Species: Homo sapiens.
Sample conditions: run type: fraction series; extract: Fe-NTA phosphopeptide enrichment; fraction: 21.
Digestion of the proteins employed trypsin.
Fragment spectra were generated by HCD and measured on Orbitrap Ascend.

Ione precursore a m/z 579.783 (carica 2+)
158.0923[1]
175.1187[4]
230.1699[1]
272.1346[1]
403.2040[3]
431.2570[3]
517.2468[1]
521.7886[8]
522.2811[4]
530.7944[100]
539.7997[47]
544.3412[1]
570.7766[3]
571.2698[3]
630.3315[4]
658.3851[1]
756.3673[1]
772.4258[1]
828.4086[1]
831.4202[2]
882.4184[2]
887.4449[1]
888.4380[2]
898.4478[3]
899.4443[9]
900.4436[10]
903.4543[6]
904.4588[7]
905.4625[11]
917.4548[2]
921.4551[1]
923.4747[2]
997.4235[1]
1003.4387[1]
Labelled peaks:
| m/z | ion |
|---|---|
| 158.0923 | y1-NH3+ |
| 175.1187 | y1+ |
| 272.1346 | y2-NH3+ |
| 403.2040 | y4+ |
| 431.2570 | b2-H3PO4+ |
| 517.2468 | y5+ |
| 530.7944 | parent-H3PO4++ |
| 544.3412 | b3-H3PO4+ |
| 570.7766 | parent-H2O++ |
| 571.2698 | parent-NH3++ |
| 630.3315 | y6+ |
| 658.3851 | b4-H3PO4+ |
| 756.3673 | b4+ |
| 772.4258 | b6-H3PO4+ |
Call: [+304.2071]-GS[+79.9663]LNGGNR, 99%
PTMs: a TMTpro tag on the N-terminus and phosphorylation on S2 | Molecular formula: C37[13C]7H77N14[15N]2O18P | Theoretical neutral mass: 1157.5515 Da | Cleavages seen: 4 of 7 | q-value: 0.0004 | Source protein: Bridge-like lipid transfer protein family member 1 (BLTP1, Q2LD37)